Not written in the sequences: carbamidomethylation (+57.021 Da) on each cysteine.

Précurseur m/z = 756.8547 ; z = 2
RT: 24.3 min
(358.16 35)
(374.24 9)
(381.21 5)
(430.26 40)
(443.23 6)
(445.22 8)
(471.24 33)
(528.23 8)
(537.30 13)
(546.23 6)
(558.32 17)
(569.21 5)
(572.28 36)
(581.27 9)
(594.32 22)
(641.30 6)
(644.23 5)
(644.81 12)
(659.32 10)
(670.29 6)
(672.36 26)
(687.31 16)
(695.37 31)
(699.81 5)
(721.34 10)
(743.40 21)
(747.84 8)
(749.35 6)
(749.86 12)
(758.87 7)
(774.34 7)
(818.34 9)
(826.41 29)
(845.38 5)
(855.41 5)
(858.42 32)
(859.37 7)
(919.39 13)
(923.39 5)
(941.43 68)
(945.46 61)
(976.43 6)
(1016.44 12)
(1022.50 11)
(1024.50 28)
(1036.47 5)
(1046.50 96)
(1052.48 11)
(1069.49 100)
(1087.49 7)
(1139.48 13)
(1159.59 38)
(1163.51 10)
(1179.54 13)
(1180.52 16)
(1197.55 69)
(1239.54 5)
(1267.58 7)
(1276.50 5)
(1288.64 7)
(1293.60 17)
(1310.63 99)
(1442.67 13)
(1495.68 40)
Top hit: AMLQQDMTGYVQK (confidence 99%)
Chemical formula: C64H105N17O21S2 | Theoretical neutral mass: 1511.7112 Da | Explained intensity: 47% | Bonds covered: 10 of 12 | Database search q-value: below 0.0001 | Stretches of unproven order: V11-K13
Peak labels: y3 (374.24), y4 (537.30), b5 (572.28), y5 (594.32), b6-NH3 (670.29), b6 (687.31), y6 (695.37), y12^2 (721.34), p-H2O^2 (747.84), b7 (818.34), y7 (826.41), b8 (919.39), y8 (941.43), b9 (976.43), y9-NH3 (1052.48), y9 (1069.49), b10 (1139.48), y10-H2O (1179.54), y10-NH3 (1180.52), y10 (1197.55), y11-NH3 (1293.60), y11 (1310.63)

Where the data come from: Biological source: Periconia digitata. Conditions of this sample: strain: Y3 (CNCM I-4278); material: mycelium. Digestion protease: trypsin. Instrument = timsTOF Pro.